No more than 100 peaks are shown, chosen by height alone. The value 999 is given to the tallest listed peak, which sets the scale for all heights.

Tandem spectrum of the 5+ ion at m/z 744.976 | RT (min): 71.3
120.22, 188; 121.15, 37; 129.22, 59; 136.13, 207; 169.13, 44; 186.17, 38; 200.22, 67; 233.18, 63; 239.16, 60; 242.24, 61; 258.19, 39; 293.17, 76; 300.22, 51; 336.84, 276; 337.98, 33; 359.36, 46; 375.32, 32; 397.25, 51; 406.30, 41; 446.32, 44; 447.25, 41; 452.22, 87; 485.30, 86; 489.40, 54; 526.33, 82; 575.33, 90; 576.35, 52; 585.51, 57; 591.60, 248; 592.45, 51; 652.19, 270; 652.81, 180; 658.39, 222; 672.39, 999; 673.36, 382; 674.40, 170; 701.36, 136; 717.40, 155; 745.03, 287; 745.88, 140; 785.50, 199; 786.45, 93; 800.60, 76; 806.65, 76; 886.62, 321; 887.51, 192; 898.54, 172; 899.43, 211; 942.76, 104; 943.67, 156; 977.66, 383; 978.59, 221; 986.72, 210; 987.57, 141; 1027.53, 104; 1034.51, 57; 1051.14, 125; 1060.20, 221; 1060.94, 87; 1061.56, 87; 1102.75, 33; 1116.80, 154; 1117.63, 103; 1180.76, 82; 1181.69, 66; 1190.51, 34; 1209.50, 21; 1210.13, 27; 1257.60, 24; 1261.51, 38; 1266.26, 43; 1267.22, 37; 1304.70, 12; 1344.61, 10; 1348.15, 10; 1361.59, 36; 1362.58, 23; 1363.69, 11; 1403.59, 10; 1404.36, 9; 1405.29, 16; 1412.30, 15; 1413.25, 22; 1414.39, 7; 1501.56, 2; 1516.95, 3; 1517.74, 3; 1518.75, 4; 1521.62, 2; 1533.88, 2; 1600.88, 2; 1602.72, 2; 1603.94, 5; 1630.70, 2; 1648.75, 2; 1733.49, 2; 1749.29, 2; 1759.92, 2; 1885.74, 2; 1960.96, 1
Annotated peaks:
- y5, 575.33
- y6 +P, 672.39
- y6(2+), 336.84
- y7 +L, 785.50
- y8 +L, 898.54
- y9 +E, 1027.53
- y10 +Y, 1190.51
- y11 +N, 1304.70
- y12 +G, 1361.59
- y19(2+), 1061.56
- b2 +HT, 239.16
- b4 +IH, 489.40
- b16(2+), 886.62
- b16(3+), 591.60
- b18(2+) +IS, 986.72
- b18(3+), 658.39
- b19(2+) +F, 1060.20
- b20(2+) +L, 1116.80
- b21(2+) +Q, 1180.76
- b22(2+) +G, 1209.50
- b22(3+), 806.65
- b23(2+) +N, 1266.26
- y1-H2O, 129.22
- y2-H2O, 258.19
- b8-NH3, 899.43
- b18-H2O(2+), 977.66
- b19-H2O(2+), 1051.14
- imm(F), 120.22
- imm(Y), 136.13
- y6 13C, 673.36
- y7 13C, 786.45
- y12 13C, 1362.58
Leading candidate: HTIHIGKEGQHDVFGDISFLQGNYELLPGNQEK
Chance of being right: 99%
Share of listed intensity explained: 58% | Protein: Cdc42 effector protein 3 (CDC42EP3, Q9UKI2) | Measured neutral mass: 3719.844 Da

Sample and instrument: The sample was taken from Homo sapiens. Experimental condition: strain: HEK; material: cell lysate; extract: GFP-Trap immunoprecipitation, on-bead trypsin/LysC digest; time: 2 days after transfection. The protein sample was treated with trypsin for digestion. Setup: Orbitrap Fusion, HCD. Low-resolution MS/MS; allow 0.5 m/z on fragment masses.